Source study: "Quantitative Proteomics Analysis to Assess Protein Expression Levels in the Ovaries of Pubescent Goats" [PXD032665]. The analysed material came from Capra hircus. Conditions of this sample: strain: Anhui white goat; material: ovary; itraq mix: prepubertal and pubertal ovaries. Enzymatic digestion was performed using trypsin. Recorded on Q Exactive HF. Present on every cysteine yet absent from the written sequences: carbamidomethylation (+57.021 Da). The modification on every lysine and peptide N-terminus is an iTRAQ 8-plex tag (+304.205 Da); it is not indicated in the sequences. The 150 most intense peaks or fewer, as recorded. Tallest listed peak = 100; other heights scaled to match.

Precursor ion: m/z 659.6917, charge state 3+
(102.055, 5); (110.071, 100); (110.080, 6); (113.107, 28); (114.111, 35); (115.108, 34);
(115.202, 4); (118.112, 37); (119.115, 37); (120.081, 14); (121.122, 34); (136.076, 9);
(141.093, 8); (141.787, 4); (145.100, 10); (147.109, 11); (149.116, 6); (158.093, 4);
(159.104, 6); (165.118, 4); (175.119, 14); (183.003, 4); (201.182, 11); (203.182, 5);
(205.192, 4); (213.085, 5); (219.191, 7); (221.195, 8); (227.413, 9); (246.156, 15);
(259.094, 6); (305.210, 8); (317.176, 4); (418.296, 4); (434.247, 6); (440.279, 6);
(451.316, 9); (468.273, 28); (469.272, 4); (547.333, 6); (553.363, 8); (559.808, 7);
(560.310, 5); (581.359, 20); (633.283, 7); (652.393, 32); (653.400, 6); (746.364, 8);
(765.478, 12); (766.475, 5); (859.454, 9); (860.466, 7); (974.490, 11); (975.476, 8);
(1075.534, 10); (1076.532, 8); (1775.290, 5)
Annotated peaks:
y1 +R	175.119
y2 +A	246.156
y5 +EEE	633.283
y6 +L	746.364
y7 +L	859.454
y8 +D	974.490
y9 +T	1075.534
b1 +Y	468.273
b2 +L	581.359
b3 +A	652.393
b4 +L	765.478
b7^2 +HTD	559.808
y1-NH3	158.093
a1	440.279
a2	553.363
int(EE)	259.094
imm E	102.055
imm H	110.071
imm Y	136.076
intact tag	305.210
reporter ion	113.107
reporter ion	114.111
reporter ion	115.108
reporter ion	118.112
reporter ion	119.115
reporter ion	121.122
b7^2 M+1	560.310
b3 M+1	653.400
b4 M+1	766.475
y9 M+1	1076.532
Sequence: YLALHTDLLEEEAR
Certainty: 0.99
Modified residues: only the fixed ones | Molecular formula: C81[13C]7H141N22[15N]O28 | Calculated monoisotopic mass: 1976.0522 Da | Error: +0.6 ppm | Matched intensity: 75% | Bond coverage: 11 of 13 | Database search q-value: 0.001 | Observed mass: 1976.053 Da